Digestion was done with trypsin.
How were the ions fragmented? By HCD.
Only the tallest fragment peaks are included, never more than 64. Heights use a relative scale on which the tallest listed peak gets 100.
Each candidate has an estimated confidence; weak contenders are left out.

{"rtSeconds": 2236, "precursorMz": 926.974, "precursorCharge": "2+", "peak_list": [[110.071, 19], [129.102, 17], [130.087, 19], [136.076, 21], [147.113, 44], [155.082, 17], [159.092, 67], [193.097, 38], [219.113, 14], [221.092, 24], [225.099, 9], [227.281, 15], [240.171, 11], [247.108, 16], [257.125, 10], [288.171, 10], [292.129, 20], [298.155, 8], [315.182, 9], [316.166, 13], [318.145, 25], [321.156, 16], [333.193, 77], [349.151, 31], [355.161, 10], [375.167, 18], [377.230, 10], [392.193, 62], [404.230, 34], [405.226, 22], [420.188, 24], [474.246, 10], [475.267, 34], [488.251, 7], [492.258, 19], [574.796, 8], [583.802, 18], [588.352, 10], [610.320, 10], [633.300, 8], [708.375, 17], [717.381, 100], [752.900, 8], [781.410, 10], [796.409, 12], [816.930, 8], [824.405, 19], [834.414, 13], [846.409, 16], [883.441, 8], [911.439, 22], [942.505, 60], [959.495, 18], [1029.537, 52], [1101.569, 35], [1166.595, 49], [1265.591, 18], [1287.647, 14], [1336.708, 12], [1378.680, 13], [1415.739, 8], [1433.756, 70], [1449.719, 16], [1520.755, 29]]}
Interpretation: GYAGAPGIHSPEQIAAWK (65%) or GYAGAPGLHSPEQIAAWK (35%)
Observed mass: 1851.933 Da
Interpreted peaks, taking the likeliest candidate: {"717.381": "y13(2+)", "333.193": "y2", "1433.756": "y13", "159.092": "Imm-W", "392.193": "a5", "942.505": "y8", "1029.537": "y9", "1166.595": "y10", "147.113": "y1", "193.097": "a2", "404.230": "y3", "475.267": "y4", "349.151": "b4", "1520.755": "b16", "221.092": "b2", "420.188": "b5", "911.439": "b10", "405.226": "PGIH internal", "136.076": "Imm-Y", "292.129": "b3", "492.258": "PGIHS internal", "824.405": "b9", "130.087": "y1-NH3", "110.071": "Imm-H", "1265.591": "b13", "583.802": "y10(2+)", "155.082": "PG internal", "708.375": "y13-H2O(2+)", "129.102": "y1-H2O", "321.156": "a4", "1449.719": "b15", "1378.680": "b14", "316.166": "y2-NH3", "1336.708": "y12", "796.409": "a9", "588.352": "y5", "355.161": "PEQ internal", "610.320": "PEQIAA internal", "781.410": "y15(2+)", "225.099": "HS internal", "315.182": "y2-H2O", "574.796": "y10-H2O(2+)", "633.300": "b13(2+)", "816.930": "y16(2+)", "1415.739": "y13-H2O", "883.441": "a10", "752.900": "y14(2+)"}